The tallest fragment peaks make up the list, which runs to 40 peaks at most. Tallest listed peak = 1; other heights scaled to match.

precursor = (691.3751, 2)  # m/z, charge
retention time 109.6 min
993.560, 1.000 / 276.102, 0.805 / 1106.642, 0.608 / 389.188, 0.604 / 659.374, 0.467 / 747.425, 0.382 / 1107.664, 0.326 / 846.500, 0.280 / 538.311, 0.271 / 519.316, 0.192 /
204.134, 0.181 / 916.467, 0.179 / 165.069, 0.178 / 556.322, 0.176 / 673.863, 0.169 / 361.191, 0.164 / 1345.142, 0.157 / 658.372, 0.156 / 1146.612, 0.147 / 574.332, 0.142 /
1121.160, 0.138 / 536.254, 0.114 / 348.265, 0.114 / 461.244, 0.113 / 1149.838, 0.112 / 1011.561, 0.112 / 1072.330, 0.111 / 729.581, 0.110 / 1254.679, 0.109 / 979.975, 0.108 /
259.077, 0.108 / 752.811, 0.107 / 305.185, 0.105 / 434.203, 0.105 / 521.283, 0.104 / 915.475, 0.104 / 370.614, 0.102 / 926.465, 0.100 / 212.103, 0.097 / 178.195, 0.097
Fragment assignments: 204.134 is y2; 305.185 is y3; 519.316 is y5; 747.425 is y6; 846.500 is y7; 993.560 is y8; 1106.642 is y9; 276.102 is b2; 389.188 is b3; 536.254 is b4; 212.103 is b2-CH4SO; 259.077 is b2-NH3; 361.191 is a3; 659.374 is parent-CH4SO^2
Possible identities:
* M(ox)QIFVK(succ)TLTGK	0.99
PTMs: oxidation on M1 and succinylation on K6
Calculated monoisotopic mass: 1380.7323 Da
Explained intensity: 58%
Bonds covered: 7 of 10
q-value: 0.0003
Measured neutral mass: 1380.736 Da
Order not fixed by the main ion series: M1-Q2, T7-L8, G10-K11

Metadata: The sample was sourced from Saccharomyces cerevisiae. Recorded for this sample: material: mitochondria (mitoplasts); genotype: wild type; extract: anti-succinyllysine enrichment. Enzymatic digestion was performed using trypsin. Tandem mass spectra were obtained on LTQ Orbitrap Elite by means of HCD fragmentation.